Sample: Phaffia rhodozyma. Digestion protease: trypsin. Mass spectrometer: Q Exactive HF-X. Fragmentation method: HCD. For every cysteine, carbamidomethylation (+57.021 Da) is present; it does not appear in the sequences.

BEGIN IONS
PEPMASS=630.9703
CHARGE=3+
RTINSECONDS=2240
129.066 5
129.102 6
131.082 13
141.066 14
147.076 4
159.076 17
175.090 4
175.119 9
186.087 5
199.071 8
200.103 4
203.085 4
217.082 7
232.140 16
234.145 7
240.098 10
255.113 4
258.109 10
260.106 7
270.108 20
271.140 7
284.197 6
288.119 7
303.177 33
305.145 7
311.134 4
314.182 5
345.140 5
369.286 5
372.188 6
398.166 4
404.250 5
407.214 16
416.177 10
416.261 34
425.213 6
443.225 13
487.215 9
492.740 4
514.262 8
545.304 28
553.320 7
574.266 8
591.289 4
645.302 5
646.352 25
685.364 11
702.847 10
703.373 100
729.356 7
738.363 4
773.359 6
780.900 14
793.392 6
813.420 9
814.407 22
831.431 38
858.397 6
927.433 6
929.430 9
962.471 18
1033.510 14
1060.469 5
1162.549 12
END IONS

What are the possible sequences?
ASEQAK(+114.04)EAMQGTEIAGR
P(correct): 0.99

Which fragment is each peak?
129.066 [AG internal], 131.082 [a2], 141.066 [b2-H2O], 159.076 [b2], 175.090 [AM-CO internal], 175.119 [y1], 186.087 [QG internal], 199.071 [SE-H2O internal], 200.103 [QA internal], 203.085 [AM internal], 217.082 [SE internal], 232.140 [y2], 240.098 [EQ-H2O internal], 258.109 [EQ internal], 260.106 [MQ internal], 270.108 [b3-H2O], 288.119 [b3], 303.177 [y3], 314.182 [AK(+114.04) internal], 345.140 [SEQ internal], 372.188 [K(+114.04)E internal], 398.166 [b4-H2O], 407.214 [y8-H2O++], 416.177 [b4], 416.261 [y4], 425.213 [AK(+114.04)E-H2O internal], 443.225 [AK(+114.04)E internal], 487.215 [b5], 514.262 [AK(+114.04)EA internal], 545.304 [y5], 574.266 [K(+114.04)EAM internal], 646.352 [y6], 685.364 [y7-H2O], 702.847 [y12++], 703.373 [y7], 729.356 [b6], 738.363 [y13++], 793.392 [y14-H2O++], 813.420 [y8-H2O], 814.407 [y8-NH3], 831.431 [y8], 858.397 [b7], 929.430 [b8], 962.471 [y9], 1033.510 [y10], 1060.469 [b9], 1162.549 [y11]

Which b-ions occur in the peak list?
b2, b3, b4, b5, b6, b7, b8 and b9.

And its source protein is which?
Protein Mei2, essential for commitment to meiosis, and related proteins (A0A0F7SJK0), residues 205 to 221.

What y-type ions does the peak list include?
y1, y2, y3, y4, y5, y6, y7, y8, y9, y10, y11, y12 and y13.

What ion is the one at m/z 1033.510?
Identity of m/z 1033.510: y10 - the last 10 residues (AMQGTEIAGR), charge 1+.